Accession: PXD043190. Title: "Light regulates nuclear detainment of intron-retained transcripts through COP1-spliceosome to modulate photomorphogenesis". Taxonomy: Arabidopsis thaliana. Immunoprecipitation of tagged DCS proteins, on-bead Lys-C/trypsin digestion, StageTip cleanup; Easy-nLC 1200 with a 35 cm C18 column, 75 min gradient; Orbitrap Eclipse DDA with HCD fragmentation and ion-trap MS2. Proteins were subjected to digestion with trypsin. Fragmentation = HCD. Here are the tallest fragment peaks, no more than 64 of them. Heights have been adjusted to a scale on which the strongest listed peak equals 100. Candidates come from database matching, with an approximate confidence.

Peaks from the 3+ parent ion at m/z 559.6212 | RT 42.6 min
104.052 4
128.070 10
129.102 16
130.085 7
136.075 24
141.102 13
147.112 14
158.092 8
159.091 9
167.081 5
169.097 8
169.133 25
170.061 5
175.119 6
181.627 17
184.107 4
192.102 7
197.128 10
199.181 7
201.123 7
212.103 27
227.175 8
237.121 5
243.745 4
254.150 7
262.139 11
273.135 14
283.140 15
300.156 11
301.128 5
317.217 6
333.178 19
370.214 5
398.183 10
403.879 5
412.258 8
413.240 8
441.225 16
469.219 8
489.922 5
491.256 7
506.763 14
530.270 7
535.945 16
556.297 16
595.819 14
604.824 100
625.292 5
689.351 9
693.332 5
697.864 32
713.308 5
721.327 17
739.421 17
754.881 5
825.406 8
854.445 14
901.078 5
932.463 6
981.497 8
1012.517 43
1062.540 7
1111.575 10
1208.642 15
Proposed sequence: APNWPVGTDGNRPPAK
Probability correct: 99%
Next best: n/a
PTMs: none; Formula: C74H113N23O22; Error: -0.8 ppm; Matched intensity: 67%; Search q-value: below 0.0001; Measured neutral mass: 1675.842 Da; Order not shown by the fragments: G7-T8, G10-R12, P13-A15
Fragment ions:
* 147.112 = y1
* 412.258 = y4
* 739.421 = y7
* 370.214 = y7(2+)
* 854.445 = y8
* 1012.517 = y10
* 506.763 = y10(2+)
* 1111.575 = y11
* 556.297 = y11(2+)
* 1208.642 = y12
* 604.824 = y12(2+)
* 697.864 = y13(2+)
* 754.881 = y14(2+)
* 535.945 = y15(3+)
* 169.097 = b2
* 283.140 = b3
* 469.219 = b4
* 129.102 = y1-H2O
* 130.085 = y1-NH3
* 201.123 = y2-NH3
* 595.819 = y12-H2O(2+)
* 689.351 = y13-NH3(2+)
* 141.102 = a2
* 441.225 = a4
* 169.133 = internal-PV-CO
* 184.107 = internal-PN-CO
* 197.128 = internal-PV
* 212.103 = internal-PN
* 254.150 = internal-PVG
* 273.135 = internal-NW-CO
* 301.128 = internal-NW
* 398.183 = internal-PNW
* 159.091 = immonium W